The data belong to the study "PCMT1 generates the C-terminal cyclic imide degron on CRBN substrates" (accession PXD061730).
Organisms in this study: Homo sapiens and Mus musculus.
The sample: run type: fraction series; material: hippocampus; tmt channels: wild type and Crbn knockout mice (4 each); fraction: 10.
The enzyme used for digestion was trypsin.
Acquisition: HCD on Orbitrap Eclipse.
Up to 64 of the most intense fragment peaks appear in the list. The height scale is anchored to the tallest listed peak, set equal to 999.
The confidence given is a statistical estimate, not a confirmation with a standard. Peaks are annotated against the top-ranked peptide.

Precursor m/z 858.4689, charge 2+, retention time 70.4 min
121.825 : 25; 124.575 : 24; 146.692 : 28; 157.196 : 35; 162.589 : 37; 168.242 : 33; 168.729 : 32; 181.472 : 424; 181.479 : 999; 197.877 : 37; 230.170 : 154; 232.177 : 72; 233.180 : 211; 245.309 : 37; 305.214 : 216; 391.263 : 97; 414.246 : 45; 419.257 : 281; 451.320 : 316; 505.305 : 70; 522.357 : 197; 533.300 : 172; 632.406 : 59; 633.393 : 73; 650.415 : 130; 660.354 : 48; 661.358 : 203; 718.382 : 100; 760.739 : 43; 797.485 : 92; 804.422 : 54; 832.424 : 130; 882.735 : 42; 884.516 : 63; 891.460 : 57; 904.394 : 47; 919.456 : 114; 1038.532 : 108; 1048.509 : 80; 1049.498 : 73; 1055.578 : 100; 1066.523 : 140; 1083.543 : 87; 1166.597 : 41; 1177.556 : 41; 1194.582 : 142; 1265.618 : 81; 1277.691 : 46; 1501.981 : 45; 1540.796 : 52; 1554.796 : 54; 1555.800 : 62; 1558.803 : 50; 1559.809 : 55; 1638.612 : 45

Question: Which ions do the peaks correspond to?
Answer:
451.320	y1
522.357	y2
650.415	y3
797.485	y4
884.516	y5
1055.578	y7
419.257	b1
533.300	b2
661.358	b3
718.382	b4
832.424	b5
919.456	b6
1066.523	b7
1194.582	b8
1265.618	b9
632.406	y3-H2O
633.393	y3-NH3
1048.509	b7-H2O
1049.498	b7-NH3
1177.556	b8-NH3
391.263	a1
505.305	a2
891.460	a6
1038.532	a7
305.214	intact tag

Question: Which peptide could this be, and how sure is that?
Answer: [TMTpro]-NNQGNSFQAK[TMTpro]
Match confidence: firm
Lower-ranked matches: -

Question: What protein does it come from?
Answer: PHD finger protein 20-like protein 1 (PHF20L1, A8MW92, Homo sapiens), residues 265 to 274; it is shared, with other genes numbering 1.